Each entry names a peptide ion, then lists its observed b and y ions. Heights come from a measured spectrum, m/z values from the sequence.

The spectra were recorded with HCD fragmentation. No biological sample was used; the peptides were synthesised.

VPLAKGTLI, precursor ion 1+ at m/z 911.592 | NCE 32
197.128 73 b2
310.213 65 b3
381.250 92 b4
509.345 77 b5
531.350 100 y5
566.366 68 b6
602.387 40 y6
667.414 62 b7
715.471 10 y7
780.498 68 b8
812.524 44 y8

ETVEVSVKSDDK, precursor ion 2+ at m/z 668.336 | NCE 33
147.113 16 y1
231.098 30 b2
262.140 47 y2
330.166 15 b3
377.167 7 y3
389.701 2 y7^2
439.235 10 y8^2
459.209 20 b4
464.199 38 y4
503.756 9 y9^2
553.290 20 y10^2
558.277 2 b5
592.294 39 y5
603.814 8 y11^2
645.309 1 b6
691.362 22 y6
778.394 100 y7
877.463 65 y8
1006.505 62 y9
1074.531 8 b10
1105.573 24 y10
1189.558 3 b11
1206.621 1 y11

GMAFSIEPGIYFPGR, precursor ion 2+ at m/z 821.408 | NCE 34
175.119 35 y1
189.069 14 b2
260.106 13 b3
329.193 14 y3
476.262 10 y4
639.325 12 y5
906.483 100 y8
1035.526 24 y9
1148.610 15 y10
1235.642 26 y11
1382.710 7 y12

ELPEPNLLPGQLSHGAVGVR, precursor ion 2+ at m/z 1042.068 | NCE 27
175.119 2 y1
243.134 1 b2
331.209 3 y3
340.187 2 b3
558.336 4 y6
589.325 5 y12^2
645.867 3 y13^2
695.395 2 y7
782.427 4 y8
793.409 5 b7
807.957 64 y16^2
872.479 2 y17^2
895.511 3 y9
906.493 14 b8
921.005 90 y18^2
977.547 5 y19^2
1080.591 2 y11
1177.644 100 y12
1290.728 15 y13
1403.812 3 y14
1614.907 16 y16
1841.003 2 y18

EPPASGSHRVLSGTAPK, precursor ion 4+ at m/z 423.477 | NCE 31
147.113 28 y1
227.103 6 b2
244.166 88 y2
315.203 12 y3
384.888 3 y11^3
395.193 2 b4
403.895 5 y12^3
416.250 2 y4
432.905 14 y13^3
456.585 10 y14^3
464.782 3 y9^2
488.935 81 y15^3
533.312 6 y10^2
560.304 11 y6
576.828 8 y11^2
605.339 30 y12^2
648.855 99 y13^2
673.388 9 y7
684.373 100 y14^2
763.337 2 b8

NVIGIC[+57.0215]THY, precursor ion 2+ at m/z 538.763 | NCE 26
182.081 1 y1
214.119 52 b2
319.140 6 y2
327.203 13 b3
347.155 1 y5^2
375.666 1 y6^2
384.224 4 b4
420.188 4 y3
432.208 15 y7^2
481.742 1 y8^2
497.308 1 b5
580.218 12 y4
693.302 7 y5
750.324 71 y6
863.408 100 y7
962.476 1 y8

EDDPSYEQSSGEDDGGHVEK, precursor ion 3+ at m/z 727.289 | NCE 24
147.113 6 y1
245.077 13 b2
276.155 7 y2
313.666 3 y6^2
360.104 12 b3
371.180 3 y7^2
375.224 5 y3
428.693 6 y8^2
493.215 3 y9^2
512.283 2 y4
521.725 13 y10^2
544.189 2 b5
565.241 13 y11^2
608.757 29 y12^2
626.326 7 y6
672.787 30 y13^2
707.252 5 b6
737.308 68 y14^2
741.353 7 y7
818.840 48 y15^2
836.294 6 b7
856.380 11 y8
862.356 39 y16^2
910.882 100 y17^2
964.353 2 b8
968.396 24 y18^2
985.422 5 y9
1025.909 5 y19^2
1042.444 12 y10
1129.476 8 y11
1216.508 7 y12

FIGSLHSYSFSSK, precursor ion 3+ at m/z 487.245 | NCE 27
147.113 2 y1
234.145 2 y2
261.160 7 b2
318.181 1 b3
321.177 2 y3
328.182 1 b6^2
405.213 1 b4
468.245 1 y4
471.719 13 y8^2
528.261 3 y9^2
555.277 2 y5
571.777 3 y10^2
600.288 100 y11^2
656.830 18 y12^2
718.341 3 y6
805.373 10 y7
942.432 4 y8
992.484 1 b9
1055.516 1 y9

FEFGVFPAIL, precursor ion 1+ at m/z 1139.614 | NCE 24
245.186 5 y2
413.276 100 y4
424.187 5 b3
481.208 5 b4
560.344 66 y5
580.277 32 b5
716.434 2 y7
727.345 66 b6
824.398 5 b7
863.503 11 y8
895.435 24 b8
1008.519 54 b9

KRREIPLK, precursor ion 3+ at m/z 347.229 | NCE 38
147.113 16 y1
221.156 9 b3^2
285.677 100 b4^2
342.219 16 b5^2
390.746 16 b6^2
441.304 5 b3

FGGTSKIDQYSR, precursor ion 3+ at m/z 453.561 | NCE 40
175.119 73 y1
205.097 21 b2
262.119 5 b3
262.151 17 y2
425.214 29 y3
455.243 15 y7^2
498.759 10 y8^2
549.283 4 y9^2
553.273 85 y4
578.293 6 b6
606.304 13 y11^2
668.300 93 y5
781.384 100 y6
909.479 25 y7
996.511 24 y8

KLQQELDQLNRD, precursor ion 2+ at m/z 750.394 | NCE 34
134.045 1 y1
242.186 21 b2
290.146 11 y2
370.245 21 b3
404.189 27 y3
498.303 3 b4
517.273 24 y4
629.805 2 y10^2
645.331 100 y5
683.875 5 b11^2
686.347 1 y11^2
740.430 6 b6
760.358 53 y6
855.457 15 b7
873.442 55 y7
983.516 3 b8
1002.485 54 y8
1096.600 3 b9
1130.544 50 y9
1210.643 2 b10
1258.602 40 y10
1371.686 33 y11

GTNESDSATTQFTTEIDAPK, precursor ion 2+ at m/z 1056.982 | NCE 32
147.113 12 y1
159.076 9 b2
244.166 92 y2
273.119 17 b3
315.203 54 y3
402.162 21 b4
430.230 59 y4
489.194 11 b5
543.314 51 y5
604.221 11 b6
672.356 29 y6
691.253 12 b7
762.290 12 b8
773.404 35 y7
863.338 6 b9
874.452 63 y8
964.385 2 b10
1021.520 79 y9
1092.444 3 b11
1149.579 45 y10
1239.512 3 b12
1250.626 79 y11
1351.674 100 y12
1422.711 47 y13
1509.743 44 y14
1624.770 29 y15
1711.802 29 y16